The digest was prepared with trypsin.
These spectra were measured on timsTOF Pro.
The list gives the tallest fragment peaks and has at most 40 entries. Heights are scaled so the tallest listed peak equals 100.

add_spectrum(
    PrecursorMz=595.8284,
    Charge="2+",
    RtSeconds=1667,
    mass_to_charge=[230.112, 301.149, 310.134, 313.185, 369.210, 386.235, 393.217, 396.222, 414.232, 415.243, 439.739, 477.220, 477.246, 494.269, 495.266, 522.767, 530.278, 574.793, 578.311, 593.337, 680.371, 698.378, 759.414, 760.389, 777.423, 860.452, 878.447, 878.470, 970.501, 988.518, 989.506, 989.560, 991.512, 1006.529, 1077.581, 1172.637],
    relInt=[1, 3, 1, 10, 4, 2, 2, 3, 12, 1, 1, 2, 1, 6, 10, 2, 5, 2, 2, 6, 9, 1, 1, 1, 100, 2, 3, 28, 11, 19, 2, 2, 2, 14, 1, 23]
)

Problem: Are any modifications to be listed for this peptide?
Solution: No modifications to list.

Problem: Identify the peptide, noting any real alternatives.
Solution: LAQTPSVTFAR - confident

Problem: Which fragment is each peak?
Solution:
230.112 → int. QT
301.149 → int. AQT
313.185 → b3
386.235 → a4
393.217 → y3
396.222 → b4-H2O
414.232 → b4
439.739 → y8++
477.246 → y4-NH3
494.269 → y4
530.278 → y10-H2O++
593.337 → y5
680.371 → y6
759.414 → y7-H2O
760.389 → y7-NH3
777.423 → y7
860.452 → y8-H2O
878.470 → y8
988.518 → y9-H2O
989.506 → y9-NH3
1006.529 → y9
1077.581 → y10

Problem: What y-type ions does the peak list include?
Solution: y3, y4, y5, y6, y7, y8, y9 and y10.

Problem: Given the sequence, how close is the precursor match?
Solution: The calculated m/z equals 595.8300; accordingly, the error equals -2.7 ppm.